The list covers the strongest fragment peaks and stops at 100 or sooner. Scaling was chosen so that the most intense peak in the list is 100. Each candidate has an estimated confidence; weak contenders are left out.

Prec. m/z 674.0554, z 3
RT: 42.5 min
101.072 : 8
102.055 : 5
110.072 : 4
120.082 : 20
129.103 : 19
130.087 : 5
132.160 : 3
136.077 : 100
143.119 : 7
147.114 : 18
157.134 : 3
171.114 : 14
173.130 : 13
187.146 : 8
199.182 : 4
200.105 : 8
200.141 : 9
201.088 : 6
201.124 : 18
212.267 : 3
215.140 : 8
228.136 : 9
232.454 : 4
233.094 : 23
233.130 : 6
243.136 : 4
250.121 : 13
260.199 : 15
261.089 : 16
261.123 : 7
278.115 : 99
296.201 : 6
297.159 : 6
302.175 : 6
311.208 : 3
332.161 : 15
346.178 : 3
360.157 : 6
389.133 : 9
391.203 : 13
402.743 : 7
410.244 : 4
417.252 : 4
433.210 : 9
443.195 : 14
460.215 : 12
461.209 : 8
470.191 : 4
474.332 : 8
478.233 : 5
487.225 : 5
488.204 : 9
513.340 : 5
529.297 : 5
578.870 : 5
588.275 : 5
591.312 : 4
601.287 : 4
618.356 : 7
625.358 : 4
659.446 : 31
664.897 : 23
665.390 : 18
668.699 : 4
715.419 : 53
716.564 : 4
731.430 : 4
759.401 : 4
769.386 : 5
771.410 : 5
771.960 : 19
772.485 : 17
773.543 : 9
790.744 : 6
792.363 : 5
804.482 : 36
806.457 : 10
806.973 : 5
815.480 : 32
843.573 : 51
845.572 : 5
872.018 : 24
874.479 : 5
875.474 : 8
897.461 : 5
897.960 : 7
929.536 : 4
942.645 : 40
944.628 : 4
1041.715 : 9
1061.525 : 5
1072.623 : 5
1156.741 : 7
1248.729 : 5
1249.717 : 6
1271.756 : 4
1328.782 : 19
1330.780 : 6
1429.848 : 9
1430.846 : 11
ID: YNLSLTGDDVVALGKTILK (confidence 99%)
Modified residues: none
Formula: C91H154N22O29
Calculated mass: 2019.1252 Da
Mass error: +9.5 ppm
Cleavages seen: 15 of 18
Protein: Aldehyde ferredoxin oxidoreductase (C3Y92_00790, A0A4V0YQC8)
Order taken from the database: Y1-N2, A12-L13, G14-K15
Peaks accounted for: 129.103 -> y1-18, 130.087 -> y1-17, 136.077 -> Y immonium, 143.119 -> internal-VA-28, 147.114 -> y1, 171.114 -> internal-VA, 173.130 -> internal-LS-28, 187.146 -> y3(2+), 200.141 -> internal-NL-28, 201.124 -> internal-LS, 215.140 -> internal-LT, 228.136 -> internal-NL, 250.121 -> a2, 260.199 -> y2, 261.089 -> b2-17, 278.115 -> b2, 302.175 -> internal-SLT, 389.133 -> internal-TGDD, 391.203 -> b3, 460.215 -> b4-18, 461.209 -> b4-17, 474.332 -> y4, 478.233 -> b4, 578.870 -> y11(2+), 591.312 -> b5, 659.446 -> y6, 664.897 -> y13(2+), 715.419 -> y14(2+), 771.960 -> y15(2+), 806.457 -> y16-18(2+), 806.973 -> y16-17(2+), 815.480 -> y16(2+), 843.573 -> y8, 872.018 -> y17(2+), 942.645 -> y9, 1041.715 -> y10, 1156.741 -> y11, 1271.756 -> y12, 1328.782 -> y13, 1429.848 -> y14, 1430.846 -> y14+i

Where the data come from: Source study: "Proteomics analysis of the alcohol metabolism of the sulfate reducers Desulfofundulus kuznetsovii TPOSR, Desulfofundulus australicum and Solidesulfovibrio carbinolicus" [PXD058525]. Sample conditions: material: cells; genotype: wild type; treatment: electron donor: methanol; dose: 20 mM; medium: sulfate basal medium with cobalt and vitamin B12; time: mid-exponential phase. Peptides were generated by digestion with trypsin. The instrument in this experiment was Orbitrap Exploris 480; ions were fragmented by HCD.